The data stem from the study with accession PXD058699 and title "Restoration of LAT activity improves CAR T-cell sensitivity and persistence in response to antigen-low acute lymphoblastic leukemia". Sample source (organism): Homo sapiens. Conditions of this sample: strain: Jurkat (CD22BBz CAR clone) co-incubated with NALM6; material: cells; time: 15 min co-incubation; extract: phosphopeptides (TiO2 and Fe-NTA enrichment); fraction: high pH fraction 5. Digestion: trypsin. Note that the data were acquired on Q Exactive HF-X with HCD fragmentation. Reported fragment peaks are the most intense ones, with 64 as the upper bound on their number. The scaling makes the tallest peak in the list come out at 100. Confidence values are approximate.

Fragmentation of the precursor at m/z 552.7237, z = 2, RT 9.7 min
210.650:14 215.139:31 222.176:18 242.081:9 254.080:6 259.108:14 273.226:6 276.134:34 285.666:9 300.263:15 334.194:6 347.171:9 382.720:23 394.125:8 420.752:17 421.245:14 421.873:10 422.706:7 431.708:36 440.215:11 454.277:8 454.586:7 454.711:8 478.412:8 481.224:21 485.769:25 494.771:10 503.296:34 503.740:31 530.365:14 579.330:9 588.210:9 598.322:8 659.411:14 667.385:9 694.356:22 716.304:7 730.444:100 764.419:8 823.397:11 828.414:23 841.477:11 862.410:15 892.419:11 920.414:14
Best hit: NS[+79.9663]EDDELAK[+4.0251] (90%)
Modifications: phosphorylation on S2 and a SILAC label on K9 | Chemical formula: C40H62[2H]4N11O23P | Theoretical neutral mass: 1103.4322 Da | Precursor mass error: +0.6 ppm | Bonds covered: 4 of 8 | Order taken from the database: N1-S2, D5-L7, A8-K9
What each peak is:
210.650 14 ?
215.139 31 ?
222.176 18 y2
242.081 9 ?
254.080 6 ?
259.108 14 ?
273.226 6 ?
276.134 34 ?
285.666 9 ?
300.263 15 ?
334.194 6 ?
347.171 9 ?
382.720 23 ?
394.125 8 ?
420.752 17 ?
421.245 14 ?
421.873 10 ?
422.706 7 ?
431.708 36 ?
440.215 11 ?
454.277 8 ?
454.586 7 ?
454.711 8 ?
478.412 8 ?
481.224 21 ?
485.769 25 ?
494.771 10 ?
503.296 34 ?
503.740 31 prec-H3PO4^2+
530.365 14 ?
579.330 9 y5
588.210 9 ?
598.322 8 ?
659.411 14 ?
667.385 9 ?
694.356 22 y6
716.304 7 ?
730.444 100 ?
764.419 8 ?
823.397 11 y7
828.414 23 ?
841.477 11 ?
862.410 15 ?
892.419 11 y8-H3PO4
920.414 14 ?